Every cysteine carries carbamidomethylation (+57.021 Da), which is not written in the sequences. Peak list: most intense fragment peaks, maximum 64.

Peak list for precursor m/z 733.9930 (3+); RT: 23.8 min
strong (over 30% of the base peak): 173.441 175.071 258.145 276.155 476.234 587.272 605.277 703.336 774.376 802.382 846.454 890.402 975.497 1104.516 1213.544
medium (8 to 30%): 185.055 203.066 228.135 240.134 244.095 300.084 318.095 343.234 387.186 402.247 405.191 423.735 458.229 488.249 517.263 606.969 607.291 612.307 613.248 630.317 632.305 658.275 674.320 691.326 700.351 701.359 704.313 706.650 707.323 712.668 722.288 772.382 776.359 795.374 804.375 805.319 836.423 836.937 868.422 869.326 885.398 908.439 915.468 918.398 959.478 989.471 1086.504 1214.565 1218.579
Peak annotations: y2+ at 276.155; y4+ at 476.234; y5+ at 605.277; y7+ at 846.454; y7++ at 423.735; y8+ at 975.497; y8++ at 488.249; y10+ at 1218.579; y13++ at 804.375; y14++ at 868.422; b2+ at 203.066; b3+ at 318.095; y2-H2O+ at 258.145; y3-H2O+ at 387.186; y4-H2O+ at 458.229; y5-H2O+ at 587.272; y13-CH4SO++ at 772.382; y13-H2O++ at 795.374; y14-CH4SO++ at 836.423; b2-H2O+ at 185.055; b3-H2O+ at 300.084; a2+ at 175.071; int LN at 228.135; int NE at 244.095
Possible peptides:
- DSDM(ox)KEM(ox)LNEELKEAEEK - 0.99
Chemical formula: C88H146N22O39S2; Monoisotopic mass: 2198.9559 Da; Explained intensity: 42%; Backbone bonds with an ion: 10 of 17; Source protein: Peptide chain release factor 1 (prfA, Q8R5W0); Position in protein: 78-95; Order taken from the database: D1-S2, E6-L8, N9-E10, L12-K13, A15-E16, E17-K18

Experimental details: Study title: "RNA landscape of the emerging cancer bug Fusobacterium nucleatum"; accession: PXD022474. The sample analysed here came from Fusobacterium nucleatum subsp. nucleatum ATCC 23726. Conditions of this sample: strain: ATCC 23726. Digestion enzyme: trypsin. Fragmentation: HCD; instrument: Orbitrap Fusion.